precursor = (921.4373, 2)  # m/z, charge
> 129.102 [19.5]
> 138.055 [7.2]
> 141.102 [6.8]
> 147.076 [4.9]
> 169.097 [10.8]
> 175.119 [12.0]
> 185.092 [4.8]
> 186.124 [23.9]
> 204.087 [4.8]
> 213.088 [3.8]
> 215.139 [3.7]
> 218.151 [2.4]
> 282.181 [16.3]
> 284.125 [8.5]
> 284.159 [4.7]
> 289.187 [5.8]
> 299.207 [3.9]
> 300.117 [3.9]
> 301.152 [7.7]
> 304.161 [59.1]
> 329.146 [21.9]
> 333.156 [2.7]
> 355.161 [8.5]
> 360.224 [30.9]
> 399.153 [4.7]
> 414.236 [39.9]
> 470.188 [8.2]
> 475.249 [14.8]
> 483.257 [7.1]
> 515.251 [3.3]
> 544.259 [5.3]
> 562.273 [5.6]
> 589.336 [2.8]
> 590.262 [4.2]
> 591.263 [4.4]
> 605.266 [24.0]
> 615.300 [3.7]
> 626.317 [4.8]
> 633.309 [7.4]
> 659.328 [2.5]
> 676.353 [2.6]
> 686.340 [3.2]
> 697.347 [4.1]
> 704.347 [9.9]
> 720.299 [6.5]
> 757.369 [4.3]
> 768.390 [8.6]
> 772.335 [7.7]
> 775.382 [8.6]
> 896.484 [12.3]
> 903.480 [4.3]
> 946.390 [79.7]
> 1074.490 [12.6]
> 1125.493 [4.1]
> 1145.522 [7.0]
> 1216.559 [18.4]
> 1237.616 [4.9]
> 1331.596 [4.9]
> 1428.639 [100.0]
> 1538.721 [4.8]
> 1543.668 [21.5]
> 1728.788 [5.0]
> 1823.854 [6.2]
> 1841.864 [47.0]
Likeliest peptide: [Carbamidomethyl]-IKDPDAAKPEDWDER (prob. 60%) or IK[Carbamidomethyl]DPDAAKPEDWDER (prob. 30%)
From protein: Calreticulin (Calr, P14211)
Species: Mus musculus
Peak labels (first sequence): 175.119 y1, 185.092 int(DP-CO), 213.088 int(DP), 282.181 b2-NH3, 284.125 int(PDA), 299.207 b2, 304.161 y2, 355.161 int(PDAA), 399.153 int(DPDA), 414.236 b3, 483.257 int(PDAAK), 605.266 y4, 626.317 b5, 697.347 b6, 720.299 y5, 768.390 b7, 772.335 y13²⁺, 896.484 b8, 946.390 y7, 1074.490 y8, 1145.522 y9, 1216.559 y10, 1237.616 b11, 1331.596 y11, 1428.639 y12, 1538.721 b13, 1543.668 y13, 1841.864 precursor

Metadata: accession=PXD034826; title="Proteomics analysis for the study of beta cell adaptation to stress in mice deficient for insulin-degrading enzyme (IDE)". The biological material was derived from Mus musculus. The study asks how deficiency of insulin-degrading enzyme (IDE) affects protein homeostasis and the unfolded protein response in pancreatic beta cells. Islets from three IDE knockout and three wild-type non-obese diabetic (NOD) mice were compared by label-free proteomics, each sample injected three times. Experimental condition: strain: NOD; material: pancreatic islets. Cleaved with trypsin. Measurements were performed with timsTOF as the instrument. Multiply charged fragments may be listed at their singly charged m/z, since the data were charge-deconvoluted.